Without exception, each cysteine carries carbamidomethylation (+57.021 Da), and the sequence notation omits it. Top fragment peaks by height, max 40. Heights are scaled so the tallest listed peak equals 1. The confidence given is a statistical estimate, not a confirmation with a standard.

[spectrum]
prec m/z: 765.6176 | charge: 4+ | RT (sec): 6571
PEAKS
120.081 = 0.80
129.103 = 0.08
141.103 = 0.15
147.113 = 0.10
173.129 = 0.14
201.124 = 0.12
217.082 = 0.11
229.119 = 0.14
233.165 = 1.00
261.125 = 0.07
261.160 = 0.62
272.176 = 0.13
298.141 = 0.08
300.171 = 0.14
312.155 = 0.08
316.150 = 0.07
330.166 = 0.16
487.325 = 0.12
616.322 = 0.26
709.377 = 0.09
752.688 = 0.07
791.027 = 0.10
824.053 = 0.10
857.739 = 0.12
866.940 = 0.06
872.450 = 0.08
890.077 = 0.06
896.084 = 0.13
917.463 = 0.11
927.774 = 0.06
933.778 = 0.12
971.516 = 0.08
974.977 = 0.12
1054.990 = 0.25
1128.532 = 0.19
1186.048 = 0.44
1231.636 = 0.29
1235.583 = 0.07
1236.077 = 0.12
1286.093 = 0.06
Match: FLLDTVDFCDTWERLEECKDAGLVK (99%)
Formula: C135H207N33O44S2
Bond coverage: 13 of 24
Observed mass: 3058.441 Da
Residues the ladder does not order: F1-L2, W12-E13, R14-D20, A21-V24
Fragment annotation: 120.081 is immonium F | 129.103 is y1-H2O | 147.113 is y1 | 173.129 is internal-TV-CO | 201.124 is internal-TV | 217.082 is internal-DT | 229.119 is internal-LD | 233.165 is a2 | 261.160 is b2 | 298.141 is internal-DTV-H2O | 312.155 is internal-LDT-H2O | 316.150 is internal-DTV | 330.166 is internal-LDT | 487.325 is y5 | 709.377 is y12^2+ | 752.688 is y18^3+ | 791.027 is y19^3+ | 824.053 is y20^3+ | 857.739 is y21^3+ | 866.940 is y14^2+ | 896.084 is y22^3+ | 917.463 is y15^2+ | 933.778 is y23^3+ | 974.977 is y16^2+ | 1054.990 is y17^2+ | 1128.532 is y18^2+ | 1186.048 is y19^2+ | 1235.583 is y20^2+ | 1236.077 is y20^2+ isotope | 1286.093 is y21^2+

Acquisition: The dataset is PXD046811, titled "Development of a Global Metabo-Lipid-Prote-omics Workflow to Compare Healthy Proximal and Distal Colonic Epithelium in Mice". Sample origin: Mus musculus. enzyme=trypsin. Acquisition details: instrument Q Exactive HF-X, fragmentation HCD.